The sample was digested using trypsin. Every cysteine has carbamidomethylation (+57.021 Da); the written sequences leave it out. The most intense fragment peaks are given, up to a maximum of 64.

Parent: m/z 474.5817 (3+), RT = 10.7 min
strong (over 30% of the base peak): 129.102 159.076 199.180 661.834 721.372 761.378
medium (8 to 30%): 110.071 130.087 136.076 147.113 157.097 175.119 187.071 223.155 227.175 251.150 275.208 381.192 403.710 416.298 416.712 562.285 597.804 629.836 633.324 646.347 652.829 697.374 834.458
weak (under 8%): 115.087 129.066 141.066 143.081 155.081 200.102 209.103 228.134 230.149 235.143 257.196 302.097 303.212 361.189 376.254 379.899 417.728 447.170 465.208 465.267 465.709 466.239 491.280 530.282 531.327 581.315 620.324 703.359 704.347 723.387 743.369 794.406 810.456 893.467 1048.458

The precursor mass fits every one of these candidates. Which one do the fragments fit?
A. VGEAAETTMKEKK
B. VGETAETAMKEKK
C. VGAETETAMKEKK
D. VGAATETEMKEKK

Final answer: D, VGAATETEMKEKK. b and y ions matched in the spectrum: 5 for A, 5 for B, 7 for C and 9 for D.

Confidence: 99%
Explained peaks:
a2: 129.102
y1-NH3: 130.087
y1: 147.113
b2: 157.097
int GAA: 200.102
b3: 228.134
y2-H2O: 257.196
y2: 275.208
y9++: 562.285
y10++: 597.804
y11++: 633.324
y12-H2O++: 652.829
y12++: 661.834
y7: 893.467